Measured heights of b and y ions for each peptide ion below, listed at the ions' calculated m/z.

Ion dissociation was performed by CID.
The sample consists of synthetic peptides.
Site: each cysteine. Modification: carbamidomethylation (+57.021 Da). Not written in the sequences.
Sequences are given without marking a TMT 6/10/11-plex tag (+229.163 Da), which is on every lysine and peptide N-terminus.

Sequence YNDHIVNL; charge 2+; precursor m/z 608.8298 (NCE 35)
246.145 4 y(2)+
345.213 4 y(3)+
380.185 38 b(4)++
436.727 56 b(5)++
458.297 1 y(4)+
486.261 60 b(6)++
507.276 1 b(2)+
543.282 100 b(7)++
595.356 2 y(5)+
622.303 7 b(3)+
759.362 18 b(4)+
872.446 21 b(5)+
971.515 9 b(6)+

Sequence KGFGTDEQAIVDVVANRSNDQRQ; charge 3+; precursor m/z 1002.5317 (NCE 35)
303.178 2 y(2)+
396.263 1 b(3)++
431.236 19 y(3)+
475.297 2 b(5)++
532.811 6 b(6)++
587.428 5 b(1)+
597.332 2 b(7)++
643.832 8 y(11)++
644.450 7 b(2)+
660.306 1 y(5)+
661.361 6 b(8)++
696.880 10 b(9)++
747.338 2 y(6)+
750.879 2 y(13)++
753.422 6 b(10)++
791.518 3 b(3)+
802.956 3 b(11)++
842.940 2 y(15)++
848.539 2 b(4)+
860.470 13 b(12)++
903.439 3 y(7)+
906.969 2 y(16)++
910.004 3 b(13)++
949.587 4 b(5)+
971.490 13 y(17)++
1064.614 13 b(6)+
1079.528 1 y(19)++
1108.039 1 y(20)++
1130.129 3 b(17)++
1173.645 2 b(18)++
1181.573 2 y(21)++
1193.657 2 b(7)+
1210.083 8 y(22)++
1230.666 3 b(19)++
1286.656 3 y(11)+
1288.179 100 b(20)++
1321.715 2 b(8)+
1352.209 2 b(21)++
1392.752 1 b(9)+
1430.259 2 b(22)++
1505.836 1 b(10)+
1719.932 8 b(12)+
1989.106 1 b(15)+

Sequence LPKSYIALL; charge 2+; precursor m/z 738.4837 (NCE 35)
343.254 11 b(1)+
442.802 2 b(4)++
524.334 22 b(5)++
567.360 3 y(8)++
580.876 41 b(6)++
616.394 100 b(7)++
672.936 79 b(8)++
1047.660 1 b(5)+
1133.713 25 y(8)+
1160.744 1 b(6)+
1231.781 1 b(7)+

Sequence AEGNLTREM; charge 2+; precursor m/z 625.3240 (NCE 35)
279.101 3 y(2)+
301.207 33 b(1)+
382.192 3 y(6)++
430.250 80 b(2)+
435.202 9 y(3)+
486.277 100 b(7)++
487.271 86 b(3)+
536.250 65 y(4)+
550.799 64 b(8)++
601.314 78 b(4)+
649.334 11 y(5)+
714.398 87 b(5)+
763.377 8 y(6)+
815.446 52 b(6)+
820.398 92 y(7)+
949.441 40 y(8)+
971.547 1 b(7)+

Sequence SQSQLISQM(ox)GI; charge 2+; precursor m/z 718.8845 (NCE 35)
336.159 9 y(3)+
445.261 2 b(2)+
464.217 4 y(4)+
532.293 2 b(3)+
551.249 75 y(5)+
660.351 6 b(4)+
664.333 9 y(6)+
773.435 10 b(5)+
777.417 5 y(7)+
886.520 100 b(6)+
905.476 2 y(8)+
973.552 9 b(7)+
992.508 2 y(9)+
1101.610 10 b(8)+

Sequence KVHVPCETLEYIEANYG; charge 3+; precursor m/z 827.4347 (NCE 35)
412.281 5 b(3)++
461.816 14 b(4)++
553.225 5 y(5)+
587.428 5 b(1)+
654.879 8 b(7)++
666.309 3 y(6)+
686.497 100 b(2)+
705.402 5 b(8)++
761.944 16 b(9)++
907.997 78 b(11)++
922.624 14 b(4)+
964.539 95 b(12)++
1029.061 57 b(13)++
1064.579 57 b(14)++
1121.601 41 b(15)++

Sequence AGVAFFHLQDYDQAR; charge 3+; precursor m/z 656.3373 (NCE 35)
301.207 3 b(1)+
358.229 2 b(2)+
374.215 31 y(3)+
384.170 1 y(6)++
457.297 5 b(3)+
480.269 100 b(7)++
489.242 13 y(4)+
504.741 4 y(8)++
528.334 13 b(4)+
536.811 38 b(8)++
573.270 29 y(9)++
600.840 33 b(9)++
652.305 6 y(5)+
675.403 29 b(5)+
720.339 4 y(11)++
739.885 4 b(11)++
755.857 4 y(12)++
767.332 27 y(6)+
797.399 40 b(12)++
805.392 6 y(13)++
822.471 78 b(6)+
833.902 6 y(14)++
861.428 10 b(13)++
895.390 47 y(7)+
896.946 31 b(14)++
959.530 6 b(7)+
1008.474 38 y(8)+
1072.614 2 b(8)+
1145.533 5 y(9)+

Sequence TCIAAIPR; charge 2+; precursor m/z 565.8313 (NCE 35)
175.119 14 y(1)+
272.172 21 y(2)+
331.218 9 b(1)+
385.256 5 y(3)+
456.293 9 y(4)+
491.249 14 b(2)+
527.330 18 y(5)+
604.333 15 b(3)+
640.414 16 y(6)+
675.370 27 b(4)+
746.407 91 b(5)+
800.445 42 y(7)+
859.491 100 b(6)+
956.544 18 b(7)+

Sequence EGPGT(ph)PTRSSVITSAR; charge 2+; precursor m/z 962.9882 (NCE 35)
333.188 3 y(3)+
359.213 23 b(1)+
416.234 14 b(2)+
434.236 8 y(4)+
488.780 2 y(9)++
513.287 4 b(3)+
539.304 6 y(10)++
547.320 12 y(5)+
570.308 5 b(4)+
587.831 11 y(11)++
596.782 3 b(9)++
646.388 12 y(6)+
678.338 5 y(12)++
689.832 2 b(11)++
706.848 13 y(13)++
733.420 17 y(7)+
746.374 7 b(12)++
751.323 7 b(5)+
755.375 15 y(14)++
783.885 25 y(15)++
796.898 7 b(13)++
820.452 35 y(8)+
840.414 5 b(14)++
848.375 16 b(6)+
875.932 25 b(15)++
949.423 1 b(7)+
976.553 4 y(9)+
1077.601 3 y(10)+
1105.524 14 b(8)+
1174.654 100 y(11)+
1192.556 3 b(9)+
1279.588 3 b(10)+
1355.668 6 y(12)+
1378.656 5 b(11)+
1412.689 6 y(13)+
1491.741 7 b(12)+
1509.742 8 y(14)+
1566.764 23 y(15)+
1679.820 1 b(14)+
1750.857 10 b(15)+

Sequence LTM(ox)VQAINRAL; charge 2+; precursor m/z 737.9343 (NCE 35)
343.254 53 b(1)+
359.240 5 y(3)+
442.769 2 y(8)++
444.302 21 b(2)+
473.283 20 y(4)+
586.367 15 y(5)+
591.337 32 b(3)+
636.868 100 b(9)++
657.404 27 y(6)+
672.387 37 b(10)++
690.406 22 b(4)+
785.463 26 y(7)+
818.464 25 b(5)+
884.531 27 y(8)+
889.501 32 b(6)+
1002.586 34 b(7)+
1031.567 11 y(9)+
1116.628 9 b(8)+
1132.614 41 y(10)+

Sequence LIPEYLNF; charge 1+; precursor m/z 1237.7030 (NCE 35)
343.254 2 b(1)+
456.338 90 b(2)+
553.391 2 b(3)+
556.277 3 y(4)+
682.434 45 b(4)+
685.319 1 y(5)+
782.372 69 y(6)+
845.497 70 b(5)+
895.456 23 y(7)+
958.581 99 b(6)+
1072.624 100 b(7)+

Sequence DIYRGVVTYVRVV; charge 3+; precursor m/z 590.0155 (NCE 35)
345.197 27 b(1)+
373.256 4 y(3)+
389.226 31 b(4)++
418.255 12 y(7)++
458.281 27 b(2)+
467.271 12 b(6)++
467.790 12 y(8)++
472.324 15 y(4)+
496.300 8 y(9)++
516.806 23 b(7)++
567.329 35 b(8)++
574.351 15 y(10)++
621.345 15 b(3)+
635.388 27 y(5)+
648.861 62 b(9)++
655.883 35 y(11)++
698.395 38 b(10)++
712.425 100 y(12)++
736.435 50 y(6)+
776.446 8 b(11)++
777.446 8 b(4)+
825.980 23 b(12)++
834.467 4 b(5)+
835.504 31 y(7)+
934.572 4 y(8)+
991.594 19 y(9)+

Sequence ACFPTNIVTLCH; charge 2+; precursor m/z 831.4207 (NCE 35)
301.207 26 b(1)+
316.107 38 y(2)+
429.191 18 y(3)+
461.238 21 b(2)+
527.771 6 y(9)++
530.239 50 y(4)+
608.306 85 b(3)+
629.308 24 y(5)+
681.321 9 y(11)++
705.359 9 b(4)+
742.392 15 y(6)+
806.407 21 b(5)+
856.435 3 y(7)+
920.450 53 b(6)+
957.482 3 y(8)+
1033.534 68 b(7)+
1054.535 18 y(9)+
1132.602 100 b(8)+
1201.603 6 y(10)+
1233.650 56 b(9)+
1346.734 53 b(10)+
1361.634 3 y(11)+
1506.765 56 b(11)+

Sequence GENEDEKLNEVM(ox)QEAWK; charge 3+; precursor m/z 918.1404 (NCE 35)
376.276 38 y(1)+
562.355 38 y(2)+
630.827 25 b(7)++
633.392 50 y(3)+
659.320 12 b(4)+
687.369 25 b(8)++
744.391 50 b(9)++
762.435 25 y(4)+
774.347 88 b(5)+
808.912 75 b(10)++
858.446 88 b(11)++
890.493 100 y(5)+
903.389 12 b(6)+
990.037 50 y(12)++
1037.529 12 y(6)+
1060.515 38 b(14)++
1096.033 38 b(15)++
1136.597 12 y(7)+
1265.640 38 y(8)+